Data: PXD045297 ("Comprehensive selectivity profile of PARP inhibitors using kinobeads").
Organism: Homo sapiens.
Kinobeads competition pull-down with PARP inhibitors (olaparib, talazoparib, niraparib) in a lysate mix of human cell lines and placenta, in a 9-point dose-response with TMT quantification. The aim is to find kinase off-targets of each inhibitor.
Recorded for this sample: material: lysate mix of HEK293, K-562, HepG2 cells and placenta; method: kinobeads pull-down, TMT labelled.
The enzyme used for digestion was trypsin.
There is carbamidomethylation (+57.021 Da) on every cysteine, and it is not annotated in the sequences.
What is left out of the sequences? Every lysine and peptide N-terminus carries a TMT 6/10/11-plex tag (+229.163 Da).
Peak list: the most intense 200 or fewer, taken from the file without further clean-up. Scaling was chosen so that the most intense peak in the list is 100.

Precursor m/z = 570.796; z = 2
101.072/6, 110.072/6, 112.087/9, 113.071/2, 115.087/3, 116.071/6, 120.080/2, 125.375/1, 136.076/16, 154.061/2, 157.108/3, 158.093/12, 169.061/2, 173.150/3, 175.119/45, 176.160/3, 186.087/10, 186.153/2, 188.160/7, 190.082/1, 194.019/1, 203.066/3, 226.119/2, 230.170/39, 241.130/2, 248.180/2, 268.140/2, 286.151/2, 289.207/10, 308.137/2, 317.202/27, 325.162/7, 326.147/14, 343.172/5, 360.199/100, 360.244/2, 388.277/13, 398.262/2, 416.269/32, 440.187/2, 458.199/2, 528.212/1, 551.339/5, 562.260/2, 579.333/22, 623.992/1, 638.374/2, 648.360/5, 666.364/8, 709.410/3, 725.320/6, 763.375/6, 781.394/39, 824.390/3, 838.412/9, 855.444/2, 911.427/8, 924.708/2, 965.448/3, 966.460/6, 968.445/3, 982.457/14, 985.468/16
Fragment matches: 175.119 y1, 360.199 y3, 562.260 y5, 725.320 y6, 824.390 y7, 317.202 b1, 416.269 b2, 579.333 b3, 666.364 b4, 781.394 b5, 838.412 b6, 157.108 y1-H2O, 158.093 y1-NH3, 286.151 y2-NH3, 343.172 y3-NH3, 458.199 y4-NH3, 398.262 b2-H2O, 648.360 b4-H2O, 763.375 b5-H2O, 289.207 a1, 388.277 a2, 551.339 a3, 638.374 a4, 186.087 GQ internal, 203.066 SD internal, 101.072 immonium Q, 112.087 immonium R-NH3, 136.076 immonium Y, 230.170 tag ion
Assignment: SVYSDGQR
Confidence: 0.99
Monoisotopic mass: 1139.5774 Da
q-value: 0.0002
Protein: Tyrosine-protein kinase Fer (FER, P16591)
Neutral mass: 1139.577 Da
Peptide ends: one end was not made by the enzyme
Residues whose order the peaks leave open: none